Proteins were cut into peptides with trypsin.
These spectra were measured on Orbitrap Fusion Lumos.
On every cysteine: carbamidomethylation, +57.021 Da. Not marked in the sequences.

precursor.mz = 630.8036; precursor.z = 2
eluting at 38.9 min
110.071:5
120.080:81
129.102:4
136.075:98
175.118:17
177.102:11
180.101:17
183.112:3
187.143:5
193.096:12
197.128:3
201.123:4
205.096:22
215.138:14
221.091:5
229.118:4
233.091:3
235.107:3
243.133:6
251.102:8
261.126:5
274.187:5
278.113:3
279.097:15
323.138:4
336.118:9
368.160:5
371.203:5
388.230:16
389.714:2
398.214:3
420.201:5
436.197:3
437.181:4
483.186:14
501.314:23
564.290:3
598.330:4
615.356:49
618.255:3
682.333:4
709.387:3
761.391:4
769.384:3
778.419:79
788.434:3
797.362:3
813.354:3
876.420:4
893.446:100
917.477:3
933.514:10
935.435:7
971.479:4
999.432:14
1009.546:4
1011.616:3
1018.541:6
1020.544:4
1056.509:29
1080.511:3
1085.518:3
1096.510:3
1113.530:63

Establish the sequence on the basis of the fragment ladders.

Precursor at m/z 630.8036 and 2+, hence neutral mass 1259.593 Da.

y series, C-terminal end first, starting from the mass of water plus a proton (19.018):
y1 175.118: +156.100 = R
y2 274.187: +99.069 = V
y3 388.230: +114.043 = N
y4 501.314: +113.084 = L/I
y5 615.356: +114.042 = N
y6 778.419: +163.063 = Y
y7 893.446: +115.027 = D
y8 1056.509: +163.063 = Y
y9 1113.530: +57.021 = G
Gap from the last y ion to MH+: 147.07 = F

b-ion ladder, read starting at the N-terminus, from a single proton (1.007):
b2 205.096: +204.089 = a gap that could be F + G
b3 368.160: +163.064 = Y
b4 483.186: +115.026 = D

The peptide comes out as FGYDYNLNVR, calculated mass 1259.593 Da. The ladders do not distinguish L from I.

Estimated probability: 99%
Annotation:
| m/z | ion |
|---|---|
| 175.12 | y(1) |
| 274.19 | y(2) |
| 388.23 | y(3) |
| 501.31 | y(4) |
| 615.36 | y(5) |
| 778.42 | y(6) |
| 389.71 | y(6)++ |
| 893.45 | y(7) |
| 1056.51 | y(8) |
| 1113.53 | y(9) |
| 205.10 | b(2) |
| 368.16 | b(3) |
| 483.19 | b(4) |
| 371.20 | y(3)-NH3 |
| 598.33 | y(5)-NH3 |
| 761.39 | y(6)-NH3 |
| 876.42 | y(7)-NH3 |
| 1096.51 | y(9)-NH3 |
| 177.10 | a(2) |
| 193.10 | int(GY-CO) |
| 221.09 | int(GY) |
| 251.10 | int(YD-CO) |
| 278.11 | int(YN) |
| 279.10 | int(YD) |
| 336.12 | int(GYD) |
| 120.08 | imm(F) |
| 136.08 | imm(Y) |